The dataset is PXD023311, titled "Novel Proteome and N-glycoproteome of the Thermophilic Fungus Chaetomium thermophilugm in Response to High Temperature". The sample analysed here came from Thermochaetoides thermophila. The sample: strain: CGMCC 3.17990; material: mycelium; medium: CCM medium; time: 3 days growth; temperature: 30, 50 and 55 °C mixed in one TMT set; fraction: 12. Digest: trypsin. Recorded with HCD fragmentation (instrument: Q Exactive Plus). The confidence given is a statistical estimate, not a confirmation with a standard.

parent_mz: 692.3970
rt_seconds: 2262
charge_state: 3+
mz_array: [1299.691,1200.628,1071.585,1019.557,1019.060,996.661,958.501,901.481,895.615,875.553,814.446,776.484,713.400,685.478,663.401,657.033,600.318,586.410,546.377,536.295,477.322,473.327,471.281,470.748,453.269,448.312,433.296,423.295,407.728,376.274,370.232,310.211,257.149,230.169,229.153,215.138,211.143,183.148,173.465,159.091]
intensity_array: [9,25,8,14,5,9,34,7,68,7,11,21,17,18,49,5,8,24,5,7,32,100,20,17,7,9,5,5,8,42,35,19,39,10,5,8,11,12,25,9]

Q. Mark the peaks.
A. 376.274 = y1 +K[TMT6plex], 477.322 = y2 +T, 663.401 = y3 +W, 776.484 = y4 +I, 875.553 = y5 +V, 600.318 = b4, 713.400 = b5 +I, 814.446 = b6 +T, 901.481 = b7 +S, 958.501 = b8 +G, 1071.585 = b9 +L, 1200.628 = b10 +E, 1299.691 = b11 +V, 159.091 = imm(W), 230.169 = cleaved tag

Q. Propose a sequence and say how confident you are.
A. [TMT6plex]-GPDTITSGLEVIWTK[TMT6plex]
Estimated confidence: very high, 99%
Not ruled out: none

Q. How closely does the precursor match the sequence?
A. Calc. m/z 692.3978, error -1.2 ppm.

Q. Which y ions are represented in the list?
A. y1, y2, y3, y4 and y5.

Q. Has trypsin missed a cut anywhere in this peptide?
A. There are none.